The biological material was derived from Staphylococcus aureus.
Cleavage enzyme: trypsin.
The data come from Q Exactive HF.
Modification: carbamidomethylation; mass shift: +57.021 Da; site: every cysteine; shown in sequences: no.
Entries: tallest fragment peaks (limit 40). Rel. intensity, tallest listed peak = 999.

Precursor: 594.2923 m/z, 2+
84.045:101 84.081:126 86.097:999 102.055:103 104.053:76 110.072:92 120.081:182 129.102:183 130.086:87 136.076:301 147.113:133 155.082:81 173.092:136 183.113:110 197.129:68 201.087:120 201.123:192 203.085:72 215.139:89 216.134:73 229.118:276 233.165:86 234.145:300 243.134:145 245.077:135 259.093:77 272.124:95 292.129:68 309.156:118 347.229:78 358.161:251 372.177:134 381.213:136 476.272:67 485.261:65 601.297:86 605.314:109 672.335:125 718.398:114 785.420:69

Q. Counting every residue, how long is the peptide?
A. 11 residues long.

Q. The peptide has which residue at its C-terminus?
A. K = lysine.

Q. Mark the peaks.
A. imm. E-18 = 84.045 | imm. K-17 = 84.081 | imm. L/I = 86.097 | a1 = 102.055 | imm. M = 104.053 | imm. F = 120.081 | y1-18 = 129.102 | y1-17 = 130.086 | imm. Y = 136.076 | y1 = 147.113 | a2 = 173.092 | b2 = 201.087 | internal-AM = 203.085 | y2-18 = 216.134 | y2 = 234.145 | b3 = 272.124 | internal-AGY = 292.129 | y3 = 381.213 | y5 = 601.297 | y6 = 672.335 | y7 = 785.420

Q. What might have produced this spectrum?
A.
1. EAAMLAGYFSK	very strong
Likely co-fragmented peptide: IDELIEEISK, 2+, precursor 594.82. Ions: b2 = 229.118 | y3 = 347.229 | b3 = 358.161 | y4 = 476.272 | y5 = 605.314 | y6 = 718.398